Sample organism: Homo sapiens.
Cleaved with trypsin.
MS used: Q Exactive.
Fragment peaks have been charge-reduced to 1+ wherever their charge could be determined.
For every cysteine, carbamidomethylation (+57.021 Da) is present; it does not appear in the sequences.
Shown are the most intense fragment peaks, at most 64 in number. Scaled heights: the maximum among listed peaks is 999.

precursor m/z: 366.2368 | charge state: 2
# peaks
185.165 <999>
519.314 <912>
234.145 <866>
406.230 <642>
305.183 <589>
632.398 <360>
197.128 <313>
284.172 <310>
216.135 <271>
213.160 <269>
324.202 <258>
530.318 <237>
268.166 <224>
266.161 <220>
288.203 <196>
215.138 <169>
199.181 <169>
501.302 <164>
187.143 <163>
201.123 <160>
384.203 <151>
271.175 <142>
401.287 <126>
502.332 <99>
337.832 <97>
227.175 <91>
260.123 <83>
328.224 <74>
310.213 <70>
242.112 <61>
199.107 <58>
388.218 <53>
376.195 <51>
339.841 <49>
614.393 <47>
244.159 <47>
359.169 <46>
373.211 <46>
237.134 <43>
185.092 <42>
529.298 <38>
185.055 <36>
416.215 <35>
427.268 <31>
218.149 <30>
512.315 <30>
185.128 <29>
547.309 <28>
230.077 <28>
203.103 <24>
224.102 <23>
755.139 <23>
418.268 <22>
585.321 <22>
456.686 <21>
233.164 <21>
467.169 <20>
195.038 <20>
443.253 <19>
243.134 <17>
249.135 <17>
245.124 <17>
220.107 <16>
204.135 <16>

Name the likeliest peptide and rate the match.
VLLTASK - fairly high, 95%

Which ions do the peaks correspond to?
185.165,a2
519.314,y5
234.145,y2
406.230,y4
305.183,y3
632.398,y6
197.128,internal-LT-H2O
216.135,y2-H2O
213.160,b2
215.138,internal-LT
199.181,internal-LL-CO
501.302,y5-H2O
187.143,internal-LT-CO
227.175,internal-LL
260.123,internal-TAS
328.224,internal-LLT
310.213,internal-LLT-H2O
242.112,internal-TAS-H2O
388.218,y4-H2O
614.393,y6-H2O
373.211,internal-LTAS